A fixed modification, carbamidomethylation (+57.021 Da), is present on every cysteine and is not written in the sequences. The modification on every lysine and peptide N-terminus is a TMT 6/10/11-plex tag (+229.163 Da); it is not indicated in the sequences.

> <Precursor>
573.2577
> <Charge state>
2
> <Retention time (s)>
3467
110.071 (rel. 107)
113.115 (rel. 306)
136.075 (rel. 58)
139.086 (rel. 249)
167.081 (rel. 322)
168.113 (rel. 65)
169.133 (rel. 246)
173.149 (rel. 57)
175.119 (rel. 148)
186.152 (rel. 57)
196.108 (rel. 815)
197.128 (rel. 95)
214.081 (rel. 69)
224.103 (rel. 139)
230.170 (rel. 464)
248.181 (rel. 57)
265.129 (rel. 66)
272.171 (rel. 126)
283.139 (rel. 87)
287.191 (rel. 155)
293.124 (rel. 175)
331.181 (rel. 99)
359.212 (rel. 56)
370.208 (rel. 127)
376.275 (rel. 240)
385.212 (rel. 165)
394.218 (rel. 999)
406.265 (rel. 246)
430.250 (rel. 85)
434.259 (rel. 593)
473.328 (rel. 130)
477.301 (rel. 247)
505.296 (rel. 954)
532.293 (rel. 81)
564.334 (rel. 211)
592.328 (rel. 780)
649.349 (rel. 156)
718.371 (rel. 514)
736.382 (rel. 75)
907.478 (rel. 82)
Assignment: GFASGS(+79.97)PVD 99%
Molecular formula: C44[13C]4H74N10[15N]O19P
Theoretical neutral mass: 1144.5005 Da
Intensity explained: 45%
Protein match: Protein mono-ADP-ribosyltransferase PARP9 (PARP9, Q8IXQ6)
Location: 846-854
Labelled peaks: {"b3+": 505.296, "b4+": 592.328, "b2+": 434.259, "b6-H3PO4+": 718.371, "whole tag": 230.170, "a3+": 477.301, "a2+": 406.265, "a4+": 564.334, "b5+": 649.349, "b1+": 287.191}

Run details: Origin (species): Homo sapiens. The sample: strain: HuCCT1; material: biliary tract cancer cells; extract: IMAC phosphopeptide enrichment. Enzyme used for proteolysis: trypsin. Acquisition instrument: Q Exactive.